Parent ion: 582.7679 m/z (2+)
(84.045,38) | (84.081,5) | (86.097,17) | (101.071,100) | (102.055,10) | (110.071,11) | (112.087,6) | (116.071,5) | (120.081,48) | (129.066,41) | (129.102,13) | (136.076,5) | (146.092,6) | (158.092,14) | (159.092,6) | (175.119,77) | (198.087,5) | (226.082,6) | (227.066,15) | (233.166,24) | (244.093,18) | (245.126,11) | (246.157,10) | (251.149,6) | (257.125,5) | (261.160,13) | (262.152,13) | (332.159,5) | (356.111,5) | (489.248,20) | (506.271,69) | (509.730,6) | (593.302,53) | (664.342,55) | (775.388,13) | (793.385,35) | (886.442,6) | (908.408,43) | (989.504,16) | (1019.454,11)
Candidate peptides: {"GAQDEASP[+15.9949]FAR": "70%", "another sequence or form": "30%"}
Peak identities: 175.119: y1, 246.157: y2, 506.271: y4, 593.302: y5, 664.342: y6, 793.385: y7, 908.408: y8, 129.066: b2, 257.125: b3, 158.092: y1-NH3, 489.248: y4-NH3, 1019.454: y9-NH3, 509.730: y9-H2O++, 101.071: a2, 244.093: int(QD), 332.159: int(P[+15.9949]FA), 84.045: immonium E-H2O, 102.055: immonium E, 112.087: immonium R-NH3, 120.081: immonium F

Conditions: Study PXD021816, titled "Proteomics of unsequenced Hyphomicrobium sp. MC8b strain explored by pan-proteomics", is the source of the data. Taxon: Hyphomicrobium sp. MC8b. Sample details: strain: MC8b; material: cells; medium: mineral minimal medium; time: exponential phase; genome: PRJEB40967. Digest: trypsin. Instrument of acquisition: Q Exactive HF.